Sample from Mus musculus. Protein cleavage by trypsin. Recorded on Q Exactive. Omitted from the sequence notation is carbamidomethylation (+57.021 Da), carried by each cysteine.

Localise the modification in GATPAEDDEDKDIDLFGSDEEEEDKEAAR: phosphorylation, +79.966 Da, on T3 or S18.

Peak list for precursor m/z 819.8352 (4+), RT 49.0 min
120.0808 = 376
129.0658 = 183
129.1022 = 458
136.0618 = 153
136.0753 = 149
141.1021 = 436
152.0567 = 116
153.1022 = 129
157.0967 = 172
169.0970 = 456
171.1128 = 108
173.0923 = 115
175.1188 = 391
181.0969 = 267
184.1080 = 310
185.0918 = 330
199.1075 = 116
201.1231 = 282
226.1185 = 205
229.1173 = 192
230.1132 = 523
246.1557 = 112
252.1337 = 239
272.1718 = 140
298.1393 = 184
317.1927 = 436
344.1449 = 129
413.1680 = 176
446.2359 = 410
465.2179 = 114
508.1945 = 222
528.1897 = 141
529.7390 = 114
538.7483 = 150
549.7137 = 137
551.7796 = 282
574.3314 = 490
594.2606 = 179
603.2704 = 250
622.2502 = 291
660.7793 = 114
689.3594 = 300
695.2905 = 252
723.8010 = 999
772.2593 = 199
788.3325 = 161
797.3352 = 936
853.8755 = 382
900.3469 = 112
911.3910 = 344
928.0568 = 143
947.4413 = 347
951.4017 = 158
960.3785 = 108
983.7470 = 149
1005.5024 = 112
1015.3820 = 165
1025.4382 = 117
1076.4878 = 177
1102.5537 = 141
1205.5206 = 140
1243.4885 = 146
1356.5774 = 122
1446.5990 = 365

S18 carries the modification: GATPAEDDEDKDIDLFGS[Phospho]DEEEEDKEAAR. Placement on S18 fits b3 at 230.1132 and y16++ at 960.3785; placement on T3 does not.

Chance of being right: 99%
Ion assignments:
- immonium F, 120.0808
- b2, 129.0658
- int PA-CO, 141.1021
- int PA, 169.0970
- int TP-CO, 171.1128
- int AT, 173.0923
- y1, 175.1188
- int TP-H2O, 181.0969
- int TP, 199.1075
- int DI-CO, 201.1231
- int DI, 229.1173
- b3, 230.1132
- y2, 246.1557
- int PAE, 298.1393
- y3, 317.1927
- int DID, 344.1449
- int PAED, 413.1680
- y4, 446.2359
- y8-H2O++, 465.2179
- int PAEDD, 528.1897
- y9-H2O++, 529.7390
- y9++, 538.7483
- y5, 574.3314
- y10-H2O++, 594.2606
- y10++, 603.2704
- y11++, 660.7793
- y6, 689.3594
- y12-H3PO4++, 695.2905
- y13-H3PO4++, 723.8010
- y14-H3PO4++, 797.3352
- y15-H3PO4++, 853.8755
- y16-H3PO4++, 911.3910
- y8, 947.4413
- y16++, 960.3785
- y18-H3PO4++, 1025.4382
- y9, 1076.4878
- y10, 1205.5206
- y13-H3PO4, 1446.5990